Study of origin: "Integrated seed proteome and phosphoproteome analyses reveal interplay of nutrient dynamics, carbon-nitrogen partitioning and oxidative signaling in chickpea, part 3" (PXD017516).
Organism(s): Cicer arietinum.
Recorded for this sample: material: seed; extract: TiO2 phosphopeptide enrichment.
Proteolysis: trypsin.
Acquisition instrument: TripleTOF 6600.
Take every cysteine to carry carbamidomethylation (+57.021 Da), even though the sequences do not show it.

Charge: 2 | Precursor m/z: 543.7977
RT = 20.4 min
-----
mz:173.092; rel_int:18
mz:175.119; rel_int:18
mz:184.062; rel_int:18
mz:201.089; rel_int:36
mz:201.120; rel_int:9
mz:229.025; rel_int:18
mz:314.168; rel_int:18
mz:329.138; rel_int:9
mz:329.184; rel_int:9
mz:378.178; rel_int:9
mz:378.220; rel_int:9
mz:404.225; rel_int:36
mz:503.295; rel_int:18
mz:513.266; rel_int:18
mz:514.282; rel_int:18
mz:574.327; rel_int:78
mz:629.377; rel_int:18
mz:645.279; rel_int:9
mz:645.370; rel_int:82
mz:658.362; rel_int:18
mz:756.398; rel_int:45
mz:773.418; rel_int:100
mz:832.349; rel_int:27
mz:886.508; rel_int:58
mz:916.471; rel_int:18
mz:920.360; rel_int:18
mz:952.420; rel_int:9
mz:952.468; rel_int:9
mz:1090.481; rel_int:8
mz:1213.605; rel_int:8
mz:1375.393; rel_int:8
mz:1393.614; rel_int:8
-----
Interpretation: AEIQAAVASAR (prob. 0.99)
Modifications: none; Calculated monoisotopic mass: 1085.5829 Da; Intensity explained: 68%; Protein: Protein WEAK CHLOROPLAST MOVEMENT UNDER BLUE LIGHT 1-like (LOC101489639, A0A1S2Y9N8); Position in protein: 538-548; Observed mass: 1085.581 Da
What each peak is: 173.092 [a2]; 175.119 [y1]; 201.089 [b2]; 314.168 [b3]; 329.184 [internal AVAS]; 404.225 [y4]; 503.295 [y5]; 513.266 [b5]; 574.327 [y6]; 645.370 [y7]; 756.398 [y8-17]; 773.418 [y8]; 886.508 [y9]